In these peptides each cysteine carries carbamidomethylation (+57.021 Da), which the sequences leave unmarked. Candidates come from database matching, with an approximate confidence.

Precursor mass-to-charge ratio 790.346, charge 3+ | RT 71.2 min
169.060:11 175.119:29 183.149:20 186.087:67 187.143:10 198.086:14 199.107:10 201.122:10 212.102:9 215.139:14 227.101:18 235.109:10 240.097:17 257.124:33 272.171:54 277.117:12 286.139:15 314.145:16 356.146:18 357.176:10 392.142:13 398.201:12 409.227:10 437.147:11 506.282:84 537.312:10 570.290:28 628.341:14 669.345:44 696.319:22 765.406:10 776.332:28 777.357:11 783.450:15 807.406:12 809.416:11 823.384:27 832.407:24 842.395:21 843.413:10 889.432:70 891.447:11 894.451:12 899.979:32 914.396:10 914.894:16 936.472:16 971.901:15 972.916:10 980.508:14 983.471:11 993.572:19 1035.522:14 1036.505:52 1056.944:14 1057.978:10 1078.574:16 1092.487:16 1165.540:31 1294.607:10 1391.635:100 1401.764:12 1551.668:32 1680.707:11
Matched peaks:
ion	m/z
y1	175.119
y2	272.171
y3	409.227
y4	506.282
y5	669.345
y6	832.407
y7	889.432
y8	1036.505
y9	1165.540
y11	1391.635
y11++	696.319
y12	1551.668
y12++	776.332
y13	1680.707
y14++	914.396
y15++	971.901
b2	186.087
b3	257.124
b4	314.145
b2-NH3	169.060
b3-NH3	240.097
int(PE-CO)	199.107
int(PE)	227.101
int(FE)	277.117
int(GLD)	286.139
int(PEE)	356.146
int(AGLD)	357.176
int(DFE)	392.142
int(FEC)	437.147
y14++ M+1	914.894
First choice: NAAGLDFECPEEFGYYPHPR
Assignment confidence: 99%
Molecular formula: C107H145N27O33S
Theoretical neutral mass: 2368.0219 Da
Share of listed intensity explained: 65%
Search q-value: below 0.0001
Measured neutral mass: 2368.016 Da
Order not fixed by the main ion series: N1-A2, P10-E11

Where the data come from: Taxon: Nasonia vitripennis. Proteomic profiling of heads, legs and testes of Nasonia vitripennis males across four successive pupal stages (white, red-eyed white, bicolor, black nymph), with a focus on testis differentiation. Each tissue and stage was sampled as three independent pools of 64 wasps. The digest was prepared with trypsin. Instrument: Q Exactive HF.